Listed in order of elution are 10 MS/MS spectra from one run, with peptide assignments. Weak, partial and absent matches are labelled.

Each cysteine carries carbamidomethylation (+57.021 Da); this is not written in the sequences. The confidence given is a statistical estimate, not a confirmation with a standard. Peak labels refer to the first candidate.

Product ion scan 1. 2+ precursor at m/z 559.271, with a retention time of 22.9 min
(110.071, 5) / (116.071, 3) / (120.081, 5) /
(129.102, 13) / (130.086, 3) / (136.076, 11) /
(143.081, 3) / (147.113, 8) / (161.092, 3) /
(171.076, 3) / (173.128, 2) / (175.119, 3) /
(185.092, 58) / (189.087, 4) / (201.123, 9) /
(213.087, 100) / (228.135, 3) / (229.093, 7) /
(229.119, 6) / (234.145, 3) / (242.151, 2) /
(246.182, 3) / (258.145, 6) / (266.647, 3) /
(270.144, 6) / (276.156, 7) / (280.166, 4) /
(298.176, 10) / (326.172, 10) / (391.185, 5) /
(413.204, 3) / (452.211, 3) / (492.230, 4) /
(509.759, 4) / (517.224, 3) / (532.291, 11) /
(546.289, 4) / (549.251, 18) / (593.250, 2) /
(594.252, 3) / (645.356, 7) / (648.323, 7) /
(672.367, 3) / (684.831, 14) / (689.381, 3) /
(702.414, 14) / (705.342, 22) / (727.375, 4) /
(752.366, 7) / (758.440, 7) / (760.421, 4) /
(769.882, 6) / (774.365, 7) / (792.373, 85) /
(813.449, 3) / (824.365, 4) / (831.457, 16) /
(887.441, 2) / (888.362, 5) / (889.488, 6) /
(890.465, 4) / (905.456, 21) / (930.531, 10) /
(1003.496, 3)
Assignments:
147.113,y1+
276.156,y2+
391.185,y3+
492.230,y4+
549.251,y5+
648.323,y6+
705.342,y7+
792.373,y8+
905.456,y9+
213.087,b2+
326.172,b3+
413.204,b4+
129.102,y1-H2O+
130.086,y1-NH3+
258.145,y2-H2O+
774.365,y8-H2O+
887.441,y9-H2O+
452.211,b5-H2O+
185.092,a2+
298.176,a3+
173.128,internal-IS-CO
201.123,internal-IS
Putative peptide: [Delta:H(2)C(2)]-DAISGVGTDEK, probability 85% or another sequence or form, probability 15%

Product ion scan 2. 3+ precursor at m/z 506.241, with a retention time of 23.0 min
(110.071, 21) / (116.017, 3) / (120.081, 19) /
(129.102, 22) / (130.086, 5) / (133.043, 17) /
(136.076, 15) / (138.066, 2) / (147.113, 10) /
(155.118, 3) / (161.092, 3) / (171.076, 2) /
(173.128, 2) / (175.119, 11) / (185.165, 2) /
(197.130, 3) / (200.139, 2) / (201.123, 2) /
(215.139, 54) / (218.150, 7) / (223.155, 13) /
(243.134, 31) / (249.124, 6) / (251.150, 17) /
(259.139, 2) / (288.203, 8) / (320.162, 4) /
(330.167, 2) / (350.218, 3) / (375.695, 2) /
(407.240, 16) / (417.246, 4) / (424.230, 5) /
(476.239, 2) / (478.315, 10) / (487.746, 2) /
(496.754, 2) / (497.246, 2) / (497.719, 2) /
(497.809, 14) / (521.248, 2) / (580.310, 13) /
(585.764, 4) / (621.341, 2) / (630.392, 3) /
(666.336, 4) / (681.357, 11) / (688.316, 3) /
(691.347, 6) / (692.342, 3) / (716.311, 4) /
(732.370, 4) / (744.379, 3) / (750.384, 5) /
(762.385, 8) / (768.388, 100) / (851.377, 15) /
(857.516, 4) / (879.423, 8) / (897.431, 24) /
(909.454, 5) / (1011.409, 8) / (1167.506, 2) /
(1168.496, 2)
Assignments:
147.113,y1+
218.150,y2+
476.239,y4+
688.316,y6+
851.377,y7+
1011.409,y8+
1167.506,y10+
251.150,b2+
350.218,b3+
407.240,b4+
666.336,b6+
521.248,b9++
585.764,b10++
129.102,y1-H2O+
130.086,y1-NH3+
200.139,y2-H2O+
201.123,y2-NH3+
330.167,y3-NH3+
223.155,a2+
110.071,imm. H
133.043,imm. C(cam)
136.076,imm. Y
Putative peptide: HLVGVCYT[Dehydrated]EEEAK, probability 65% or HLVGVCYTE[Dehydrated]EEAK, probability 25%

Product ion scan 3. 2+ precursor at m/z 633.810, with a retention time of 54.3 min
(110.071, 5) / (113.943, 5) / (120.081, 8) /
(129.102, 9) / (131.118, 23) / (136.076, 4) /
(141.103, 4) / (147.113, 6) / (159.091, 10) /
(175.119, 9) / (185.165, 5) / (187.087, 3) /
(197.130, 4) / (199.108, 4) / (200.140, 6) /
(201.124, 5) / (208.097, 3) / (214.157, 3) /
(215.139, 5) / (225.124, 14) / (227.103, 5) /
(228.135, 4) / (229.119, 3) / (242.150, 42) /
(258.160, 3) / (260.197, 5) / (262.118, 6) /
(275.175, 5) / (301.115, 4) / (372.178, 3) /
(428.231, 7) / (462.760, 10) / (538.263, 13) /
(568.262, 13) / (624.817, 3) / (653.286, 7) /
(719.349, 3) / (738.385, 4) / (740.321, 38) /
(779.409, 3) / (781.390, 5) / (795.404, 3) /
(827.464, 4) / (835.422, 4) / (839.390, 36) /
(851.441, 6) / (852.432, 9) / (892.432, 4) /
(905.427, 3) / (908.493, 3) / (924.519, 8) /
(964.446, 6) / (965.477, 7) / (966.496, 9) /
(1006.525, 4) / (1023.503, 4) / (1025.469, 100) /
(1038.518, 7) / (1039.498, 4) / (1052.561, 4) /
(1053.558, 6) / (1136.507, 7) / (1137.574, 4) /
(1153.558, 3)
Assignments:
175.119,y1+
538.263,y4+
653.286,y5+
740.321,y6+
839.390,y7+
1025.469,y8+
242.150,b2+
428.231,b3+
1136.507,y9-NH3+
568.262,y9-H2O++
225.124,b2-NH3+
214.157,a2+
120.081,imm. F
159.091,imm. W
Putative peptide: IQWVSDFSER, probability 99%

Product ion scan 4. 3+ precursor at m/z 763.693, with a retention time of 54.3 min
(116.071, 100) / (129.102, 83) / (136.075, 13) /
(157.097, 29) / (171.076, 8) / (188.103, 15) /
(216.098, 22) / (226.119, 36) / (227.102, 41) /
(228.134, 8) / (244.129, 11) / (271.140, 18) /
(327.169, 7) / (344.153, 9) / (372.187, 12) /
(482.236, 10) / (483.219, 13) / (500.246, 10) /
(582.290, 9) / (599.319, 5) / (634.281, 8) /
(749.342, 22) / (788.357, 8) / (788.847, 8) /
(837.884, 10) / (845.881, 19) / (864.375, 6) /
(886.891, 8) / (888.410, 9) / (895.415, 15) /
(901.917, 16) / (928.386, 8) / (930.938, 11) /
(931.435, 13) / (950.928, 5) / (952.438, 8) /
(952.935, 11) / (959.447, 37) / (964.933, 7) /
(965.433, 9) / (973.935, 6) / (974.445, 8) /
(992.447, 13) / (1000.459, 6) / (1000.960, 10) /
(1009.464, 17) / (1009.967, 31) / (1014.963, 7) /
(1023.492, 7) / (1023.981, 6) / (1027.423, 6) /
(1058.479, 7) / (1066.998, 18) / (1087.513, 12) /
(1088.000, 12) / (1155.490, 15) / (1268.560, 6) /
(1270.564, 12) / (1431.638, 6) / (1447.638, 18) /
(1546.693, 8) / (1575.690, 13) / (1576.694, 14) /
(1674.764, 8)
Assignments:
116.071,y1+
244.129,y2+
864.375,y8+
1270.564,y11+
1546.693,y13+
845.881,y15++
895.415,y16++
930.938,y17++
959.447,y18++
1009.967,y19++
1066.998,y20++
157.097,b2+
271.140,b3+
372.187,b4+
500.246,b6+
599.319,b7+
973.935,b19++
1023.492,b20++
1087.513,b21++
226.119,y2-H2O+
227.102,y2-NH3+
974.445,y9-H2O+
886.891,y16-NH3++
950.928,y18-NH3++
1000.960,y19-H2O++
1058.479,y20-NH3++
482.236,b6-H2O+
483.219,b6-NH3+
582.290,b7-NH3+
888.410,b10-H2O+
964.933,b19-H2O++
965.433,b19-NH3++
1014.963,b20-NH3++
129.102,a2+
188.103,internal-NT-CO
216.098,internal-NT
228.134,internal-VQ
136.075,imm. Y
931.435,y17++ iso1
Putative peptide: GVNTGAVGSYIYDKDPEGTVQP with a sodium ion in place of a proton (+21.982 Da); the site is not settled, probability 90%

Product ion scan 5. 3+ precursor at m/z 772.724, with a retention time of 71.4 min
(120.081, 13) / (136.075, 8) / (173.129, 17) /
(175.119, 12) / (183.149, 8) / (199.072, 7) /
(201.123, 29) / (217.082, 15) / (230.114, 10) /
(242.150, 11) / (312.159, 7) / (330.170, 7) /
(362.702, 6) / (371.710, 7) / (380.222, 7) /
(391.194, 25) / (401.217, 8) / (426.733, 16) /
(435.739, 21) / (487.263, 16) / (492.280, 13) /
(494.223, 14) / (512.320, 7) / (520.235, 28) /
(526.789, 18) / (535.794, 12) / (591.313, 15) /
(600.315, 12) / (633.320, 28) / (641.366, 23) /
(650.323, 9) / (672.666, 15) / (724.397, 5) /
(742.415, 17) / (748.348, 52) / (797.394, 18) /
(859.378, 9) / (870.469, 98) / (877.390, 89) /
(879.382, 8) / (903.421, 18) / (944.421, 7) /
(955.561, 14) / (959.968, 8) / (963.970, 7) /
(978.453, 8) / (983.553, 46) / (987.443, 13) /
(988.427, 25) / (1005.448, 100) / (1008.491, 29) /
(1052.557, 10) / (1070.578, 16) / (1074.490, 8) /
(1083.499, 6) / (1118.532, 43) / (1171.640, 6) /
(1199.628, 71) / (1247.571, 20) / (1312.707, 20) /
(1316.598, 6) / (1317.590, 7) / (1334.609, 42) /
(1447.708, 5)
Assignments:
903.421,y15++
959.968,y16++
1008.491,y17++
201.123,b2+
748.348,b13-NH3++
173.129,a2+
136.075,imm. Y
Putative peptide: SLVPLGEYQCHVEACLQLAK selected as M+1, probability 60% or another sequence or form, probability 40%

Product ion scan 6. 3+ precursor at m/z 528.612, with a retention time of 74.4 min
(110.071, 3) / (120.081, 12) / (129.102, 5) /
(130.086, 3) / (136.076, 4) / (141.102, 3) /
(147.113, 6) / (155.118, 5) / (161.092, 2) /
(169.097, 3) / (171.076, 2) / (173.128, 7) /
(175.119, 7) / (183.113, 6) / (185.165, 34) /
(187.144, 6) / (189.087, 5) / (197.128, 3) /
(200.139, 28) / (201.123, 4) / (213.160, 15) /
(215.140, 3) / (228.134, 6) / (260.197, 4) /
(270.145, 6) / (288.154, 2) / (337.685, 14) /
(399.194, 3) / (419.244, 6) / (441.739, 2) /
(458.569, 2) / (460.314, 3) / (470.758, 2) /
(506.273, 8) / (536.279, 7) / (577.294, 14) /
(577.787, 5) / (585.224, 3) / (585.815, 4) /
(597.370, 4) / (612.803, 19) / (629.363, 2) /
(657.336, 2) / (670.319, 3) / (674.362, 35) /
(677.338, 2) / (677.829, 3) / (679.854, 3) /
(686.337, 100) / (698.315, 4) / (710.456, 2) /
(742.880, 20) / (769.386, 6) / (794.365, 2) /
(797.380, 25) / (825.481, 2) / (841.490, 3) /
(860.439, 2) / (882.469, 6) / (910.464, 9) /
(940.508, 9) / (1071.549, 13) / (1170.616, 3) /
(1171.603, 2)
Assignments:
175.119,y1+
419.244,y3+
506.273,y4+
674.362,y6+
337.685,y6++
612.803,y11++
686.337,y12++
742.880,y13++
213.160,b2+
797.380,b7+
910.464,b8+
657.336,y6-NH3+
677.338,y12-H2O++
677.829,y12-NH3++
185.165,a2+
769.386,a7+
882.469,a8+
141.102,internal-PA-CO
169.097,internal-PA
120.081,imm. F
Putative peptide: VLFASQEIPASPFR + a sodium ion in place of a proton (+21.982 Da) (site open), probability 90%

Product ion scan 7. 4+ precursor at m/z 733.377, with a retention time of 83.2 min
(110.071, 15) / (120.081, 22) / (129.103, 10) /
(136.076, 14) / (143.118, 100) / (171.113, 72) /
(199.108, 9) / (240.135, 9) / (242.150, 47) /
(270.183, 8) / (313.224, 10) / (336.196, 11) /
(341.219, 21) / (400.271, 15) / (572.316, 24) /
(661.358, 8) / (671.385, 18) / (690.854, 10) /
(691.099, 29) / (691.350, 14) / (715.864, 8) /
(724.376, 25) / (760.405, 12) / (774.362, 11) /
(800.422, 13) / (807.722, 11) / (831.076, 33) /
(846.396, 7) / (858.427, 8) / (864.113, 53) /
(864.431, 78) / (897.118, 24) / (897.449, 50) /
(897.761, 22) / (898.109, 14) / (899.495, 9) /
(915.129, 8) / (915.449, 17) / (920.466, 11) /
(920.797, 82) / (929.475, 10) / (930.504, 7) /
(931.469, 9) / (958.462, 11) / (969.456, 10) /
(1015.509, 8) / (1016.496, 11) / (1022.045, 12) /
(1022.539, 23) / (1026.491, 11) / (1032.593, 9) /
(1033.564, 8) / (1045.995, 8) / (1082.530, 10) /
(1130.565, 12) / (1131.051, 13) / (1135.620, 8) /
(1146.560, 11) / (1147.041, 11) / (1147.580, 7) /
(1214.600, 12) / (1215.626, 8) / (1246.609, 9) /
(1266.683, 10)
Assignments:
400.271,y3+
572.316,y5+
671.385,y6+
336.196,y6++
800.422,y7+
899.495,y8+
1214.600,y10+
969.456,y16++
1082.530,y18++
1146.560,y19++
831.076,y21+++
897.118,y23+++
920.797,y24+++
690.854,y24++++
171.113,b2+
242.150,b3+
341.219,b4+
1016.496,b18++
1130.565,b20++
143.118,a2+
313.224,a4+
270.183,internal-VAV
110.071,imm. H
136.076,imm. Y
691.099,y24++++ iso1
691.350,y24++++ iso2
897.449,y23+++ iso1
Putative peptide: AVAVVAQQLLSQGEHYWEVEVGDKPR with a sodium ion in place of a proton (+21.982 Da) (unlocalised), probability 90%

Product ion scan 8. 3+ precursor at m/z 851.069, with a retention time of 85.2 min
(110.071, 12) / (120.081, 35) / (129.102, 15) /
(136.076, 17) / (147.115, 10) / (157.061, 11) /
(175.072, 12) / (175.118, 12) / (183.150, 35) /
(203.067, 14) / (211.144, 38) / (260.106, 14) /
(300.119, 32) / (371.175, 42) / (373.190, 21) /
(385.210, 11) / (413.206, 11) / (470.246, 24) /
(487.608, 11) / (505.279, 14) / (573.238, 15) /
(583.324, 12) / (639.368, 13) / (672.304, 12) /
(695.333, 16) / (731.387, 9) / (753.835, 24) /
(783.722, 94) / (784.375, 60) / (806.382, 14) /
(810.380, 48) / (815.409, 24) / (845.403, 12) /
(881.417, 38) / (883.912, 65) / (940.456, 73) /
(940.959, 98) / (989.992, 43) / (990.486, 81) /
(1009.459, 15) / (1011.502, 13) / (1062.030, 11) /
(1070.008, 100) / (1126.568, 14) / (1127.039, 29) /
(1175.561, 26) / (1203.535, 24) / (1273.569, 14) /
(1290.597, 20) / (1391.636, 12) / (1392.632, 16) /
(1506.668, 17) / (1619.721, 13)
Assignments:
175.118,y1+
695.333,y5+
881.417,y6+
1009.459,y7+
1203.535,y9+
1290.597,y10+
1391.636,y11+
1506.668,y12+
753.835,y12++
1619.721,y13+
810.380,y13++
883.912,y14++
940.456,y15++
989.992,y16++
1070.008,y17++
783.722,y19+++
203.067,b2+
300.119,b3+
413.206,b4+
573.238,b5+
672.304,b6+
1273.569,y10-NH3+
175.072,a2+
385.210,a4+
845.403,precursor-NH3+++
183.150,internal-PL-CO
211.144,internal-PL
260.106,internal-CV
371.175,internal-PLC
373.190,internal-LCV
470.246,internal-PLCV
583.324,internal-PLCVL
110.071,imm. H
120.081,imm. F
136.076,imm. Y
940.959,y15++ iso1
990.486,y16++ iso1
1392.632,y11+ iso1
Putative peptide: SDPLCVLFLN[Deamidated]TSGHQWYEVER, probability 98%

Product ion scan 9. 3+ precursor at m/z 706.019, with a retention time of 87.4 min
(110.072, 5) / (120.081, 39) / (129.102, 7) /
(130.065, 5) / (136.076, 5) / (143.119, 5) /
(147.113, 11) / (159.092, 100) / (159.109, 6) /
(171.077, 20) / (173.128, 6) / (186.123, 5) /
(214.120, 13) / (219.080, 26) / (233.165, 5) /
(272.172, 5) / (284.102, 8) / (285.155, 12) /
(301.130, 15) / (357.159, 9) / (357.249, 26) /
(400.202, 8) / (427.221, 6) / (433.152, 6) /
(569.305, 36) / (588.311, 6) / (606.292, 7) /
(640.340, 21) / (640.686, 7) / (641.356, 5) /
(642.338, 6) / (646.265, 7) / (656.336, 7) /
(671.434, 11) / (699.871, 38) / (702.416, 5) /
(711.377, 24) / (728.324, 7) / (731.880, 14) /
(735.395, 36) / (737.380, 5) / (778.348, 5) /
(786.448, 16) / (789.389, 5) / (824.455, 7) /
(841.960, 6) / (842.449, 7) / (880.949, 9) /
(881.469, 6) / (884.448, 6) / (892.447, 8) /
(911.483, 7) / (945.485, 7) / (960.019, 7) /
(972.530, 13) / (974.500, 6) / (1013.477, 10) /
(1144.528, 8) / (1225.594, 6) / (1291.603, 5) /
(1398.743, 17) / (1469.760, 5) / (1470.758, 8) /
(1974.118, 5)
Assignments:
272.172,y2+
569.305,y5+
285.155,y5++
640.340,y6+
711.377,y7+
824.455,y8+
737.380,y13++
884.448,b8+
1013.477,b9+
1144.528,b10+
1291.603,b11+
892.447,y16-H2O++
120.081,imm. F
Putative peptide: EPSQSLLEEMFLAAPEAPR selected as M+1, probability 99%

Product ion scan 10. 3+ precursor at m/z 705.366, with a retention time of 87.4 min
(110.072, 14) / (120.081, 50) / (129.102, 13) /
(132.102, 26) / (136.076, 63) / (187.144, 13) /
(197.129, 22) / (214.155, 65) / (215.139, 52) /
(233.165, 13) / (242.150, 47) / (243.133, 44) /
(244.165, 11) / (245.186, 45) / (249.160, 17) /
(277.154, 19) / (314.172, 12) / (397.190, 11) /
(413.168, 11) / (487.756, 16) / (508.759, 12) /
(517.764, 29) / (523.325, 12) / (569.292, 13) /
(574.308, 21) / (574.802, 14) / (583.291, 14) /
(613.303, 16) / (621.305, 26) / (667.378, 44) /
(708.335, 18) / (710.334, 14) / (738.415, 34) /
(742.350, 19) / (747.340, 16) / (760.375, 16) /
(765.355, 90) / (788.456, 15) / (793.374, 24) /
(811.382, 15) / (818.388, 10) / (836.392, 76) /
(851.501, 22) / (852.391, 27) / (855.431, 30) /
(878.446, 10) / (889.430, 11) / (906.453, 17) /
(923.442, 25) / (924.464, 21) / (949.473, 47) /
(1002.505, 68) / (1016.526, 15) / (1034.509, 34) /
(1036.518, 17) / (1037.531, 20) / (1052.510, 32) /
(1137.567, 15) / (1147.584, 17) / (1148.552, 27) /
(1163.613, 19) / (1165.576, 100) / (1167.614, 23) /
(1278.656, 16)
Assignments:
244.165,y2+
621.305,y5+
708.335,y6+
765.355,y7+
836.392,y8+
949.473,y9+
1163.613,y11+
242.150,b2+
1052.510,b10+
129.102,y1-H2O+
523.325,y5-H3PO4+
667.378,y7-H3PO4+
747.340,y7-H2O+
738.415,y8-H3PO4+
818.388,y8-H2O+
851.501,y9-H3PO4+
1034.509,b10-H2O+
1147.584,b11-H2O+
214.155,a2+
413.168,internal-PEDA
Putative peptide: QIPTPEDAVTILAGSPLS[Phospho]PK, probability 85% or another sequence or form, probability 15%

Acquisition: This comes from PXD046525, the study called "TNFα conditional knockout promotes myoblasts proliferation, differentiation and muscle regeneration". Organism: Mus musculus. The study asks how loss of TNFα in muscle affects myoblast differentiation and which proteins in the TNFα pathway change. Primary myoblasts from floxed control and TNFα conditional knockout mice were differentiated for 2 days, and their nuclear and cytoplasmic proteins were profiled separately. The sample: material: primary myoblasts; genotype: floxed control (Tnf flox); time: 2 days differentiation; extract: nuclear protein fraction. Proteins were digested with trypsin. Instrument: Orbitrap Exploris 480 (fragmentation by HCD).